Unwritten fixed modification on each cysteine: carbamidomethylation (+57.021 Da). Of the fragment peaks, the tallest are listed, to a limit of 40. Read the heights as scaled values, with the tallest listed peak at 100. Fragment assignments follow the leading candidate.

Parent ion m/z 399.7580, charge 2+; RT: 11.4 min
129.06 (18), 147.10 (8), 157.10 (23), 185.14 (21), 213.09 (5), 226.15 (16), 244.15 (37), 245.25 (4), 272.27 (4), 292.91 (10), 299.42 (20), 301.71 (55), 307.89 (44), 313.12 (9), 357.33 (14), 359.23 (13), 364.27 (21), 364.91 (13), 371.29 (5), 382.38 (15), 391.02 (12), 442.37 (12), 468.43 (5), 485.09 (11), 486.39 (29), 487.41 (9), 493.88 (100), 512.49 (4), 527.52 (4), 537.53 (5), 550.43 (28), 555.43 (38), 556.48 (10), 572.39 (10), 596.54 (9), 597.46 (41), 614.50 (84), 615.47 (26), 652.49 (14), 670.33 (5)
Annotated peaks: 147.10 is y1 | 244.15 is y2 | 357.33 is y3 | 486.39 is y4 | 614.50 is y5 | 307.89 is y5 2+ | 364.27 is y6 2+ | 185.14 is b2 | 442.37 is b4 | 555.43 is b5 | 652.49 is b6 | 226.15 is y2-H2O | 468.43 is y4-H2O | 597.46 is y5-NH3 | 537.53 is b5-H2O | 527.52 is a5 | 391.02 is p-H2O 2+ | 487.41 is y4 M+1 | 556.48 is b5 M+1 | 615.47 is y5 M+1
Suggested sequence: ALKEIPK 99%
PTMs: none | Error: +0.4 ppm | Bond coverage: 6 of 6 | Peptide ends: one end was not made by the enzyme

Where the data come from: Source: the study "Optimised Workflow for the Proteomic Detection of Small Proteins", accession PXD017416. The biological source of the sample is Bacillus subtilis subsp. subtilis str. 168. The sample: strain: 168 trp+; material: cells (intracellular proteins); extract: Arg-C digest; method: LTQ Orbitrap Elite, CID. Fragment ions were generated by CID. Expect fragment mass errors of up to 0.5 m/z.